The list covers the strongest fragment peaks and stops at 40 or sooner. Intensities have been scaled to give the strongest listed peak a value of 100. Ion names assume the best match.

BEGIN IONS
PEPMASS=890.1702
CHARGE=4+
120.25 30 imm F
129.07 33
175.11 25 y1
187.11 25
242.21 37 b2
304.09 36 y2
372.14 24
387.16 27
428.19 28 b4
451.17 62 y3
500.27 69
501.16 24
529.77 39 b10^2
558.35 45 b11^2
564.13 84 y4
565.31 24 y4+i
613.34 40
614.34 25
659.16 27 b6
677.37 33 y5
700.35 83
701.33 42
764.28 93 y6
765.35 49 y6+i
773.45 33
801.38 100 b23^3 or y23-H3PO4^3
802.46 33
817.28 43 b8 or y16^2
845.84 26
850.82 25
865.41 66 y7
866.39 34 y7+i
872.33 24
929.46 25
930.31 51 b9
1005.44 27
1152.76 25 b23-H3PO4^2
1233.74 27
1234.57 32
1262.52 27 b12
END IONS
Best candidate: KLADQCTGLQGFLVFHS(ph)FGGGTGSGFTSLLM(ox)ER
Confidence: 45%
Other candidates: KLADQCTGLQGFLVFHSFGGGTGS(ph)GFTSLLM(ox)ER 25%; KLADQCTGLQGFLVFHSFGGGT(ph)GSGFTSLLM(ox)ER 25%

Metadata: The sample was sourced from Rattus norvegicus. Conditions of this sample: strain: Sprague Dawley; material: ventral tegmental area tissue; extract: RIPA lysate, SDS-PAGE in-gel trypsin digest. Spectrometer: Orbitrap Fusion Lumos. Low-resolution MS/MS; allow 0.5 m/z on fragment masses.